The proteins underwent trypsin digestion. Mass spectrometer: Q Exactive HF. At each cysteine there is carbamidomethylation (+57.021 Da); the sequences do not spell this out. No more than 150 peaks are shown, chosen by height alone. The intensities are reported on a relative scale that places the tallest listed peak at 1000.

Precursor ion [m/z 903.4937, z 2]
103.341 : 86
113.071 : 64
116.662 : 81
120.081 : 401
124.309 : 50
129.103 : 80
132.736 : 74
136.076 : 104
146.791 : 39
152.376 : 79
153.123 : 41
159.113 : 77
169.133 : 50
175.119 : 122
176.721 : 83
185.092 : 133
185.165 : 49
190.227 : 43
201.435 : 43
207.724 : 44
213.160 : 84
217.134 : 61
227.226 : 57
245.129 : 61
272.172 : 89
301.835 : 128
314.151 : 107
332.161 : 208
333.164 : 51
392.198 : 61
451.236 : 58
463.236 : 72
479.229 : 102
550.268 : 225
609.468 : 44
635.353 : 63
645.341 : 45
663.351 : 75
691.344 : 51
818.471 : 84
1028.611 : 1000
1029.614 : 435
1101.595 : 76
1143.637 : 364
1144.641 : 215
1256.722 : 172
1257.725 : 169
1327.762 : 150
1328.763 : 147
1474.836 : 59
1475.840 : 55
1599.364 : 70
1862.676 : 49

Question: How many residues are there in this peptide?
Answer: The peptide is 17 residues long.

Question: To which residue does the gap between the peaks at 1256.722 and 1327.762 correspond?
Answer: Difference 71.040, in line with alanine (A) (residue mass 71.037).

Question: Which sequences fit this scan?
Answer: SPFFAIDPISGVVTVTR
Probability correct: 0.99

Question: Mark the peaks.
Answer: {"120.081": "Imm-F", "175.119": "y1", "185.092": "b2", "217.134": "int. PF-CO", "245.129": "int. PF", "314.151": "b3-H2O", "332.161": "b3", "333.164": "b3 isotope", "392.198": "int. PFF", "451.236": "a4", "463.236": "int. PFFA", "479.229": "b4", "550.268": "b5", "635.353": "a6", "645.341": "b6-H2O", "663.351": "b6", "691.344": "int. PFFAID", "818.471": "y8", "1028.611": "y10", "1029.614": "y10 isotope", "1143.637": "y11", "1144.641": "y11 isotope", "1256.722": "y12", "1257.725": "y12 isotope", "1327.762": "y13", "1328.763": "y13 isotope", "1474.836": "y14", "1475.840": "y14 isotope"}

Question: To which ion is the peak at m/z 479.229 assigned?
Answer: The m/z 479.229 peak is b4, meaning the first 4 residues (SPFF), charge 1+.

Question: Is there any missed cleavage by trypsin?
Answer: Zero.

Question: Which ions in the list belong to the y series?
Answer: y1, y8, y10, y11, y12, y13 and y14.